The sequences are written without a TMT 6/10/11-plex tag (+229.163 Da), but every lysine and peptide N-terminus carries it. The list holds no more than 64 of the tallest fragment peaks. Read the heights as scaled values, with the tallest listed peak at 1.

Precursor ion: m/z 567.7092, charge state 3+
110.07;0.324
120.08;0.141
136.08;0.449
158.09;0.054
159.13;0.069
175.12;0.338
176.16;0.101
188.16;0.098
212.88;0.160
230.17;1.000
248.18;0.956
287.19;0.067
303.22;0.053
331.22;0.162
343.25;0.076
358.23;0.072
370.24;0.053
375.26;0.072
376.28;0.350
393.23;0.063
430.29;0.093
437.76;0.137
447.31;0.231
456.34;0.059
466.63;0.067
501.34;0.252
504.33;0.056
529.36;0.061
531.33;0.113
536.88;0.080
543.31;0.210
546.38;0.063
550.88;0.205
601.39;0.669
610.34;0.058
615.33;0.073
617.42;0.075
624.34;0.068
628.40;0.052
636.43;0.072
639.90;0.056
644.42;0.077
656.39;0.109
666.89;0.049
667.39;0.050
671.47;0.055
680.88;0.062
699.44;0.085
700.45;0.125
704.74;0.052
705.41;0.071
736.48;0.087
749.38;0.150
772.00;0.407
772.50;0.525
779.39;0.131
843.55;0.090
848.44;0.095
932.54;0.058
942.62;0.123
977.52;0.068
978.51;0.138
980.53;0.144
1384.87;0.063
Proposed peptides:
1) TVTIKVPQK (prob. 99%)
Monoisotopic mass: 1700.1169 Da
Intensity explained: 33%
Bonds covered: 8 of 8
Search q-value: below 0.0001
Measured neutral mass: 1700.106 Da
Explained peaks: whole tag 230.17; a1+ 303.22; b1+ 331.22; y1+ 376.28; b2+ 430.29; b5++ 501.34; y2+ 504.33; y5++ 529.36; b3+ 531.33; b6++ 550.88; y3+ 601.39; y7++ 636.43; b4+ 644.42; VTIK internal 671.47; y4+ 700.45

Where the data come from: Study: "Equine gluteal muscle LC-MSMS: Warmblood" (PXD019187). The origin of the sample is Equus caballus. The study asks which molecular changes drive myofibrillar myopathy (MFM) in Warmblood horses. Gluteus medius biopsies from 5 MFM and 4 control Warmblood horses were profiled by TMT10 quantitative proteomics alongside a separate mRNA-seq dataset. Conditions of this sample: strain: Warmblood; material: gluteus medius muscle; mixed groups: myofibrillar myopathy and control horses in one TMT10 set; extract: RIPA buffer protein extract, tryptic peptides. Enzymatic digestion was performed using trypsin. The peptides were measured on Q Exactive HF.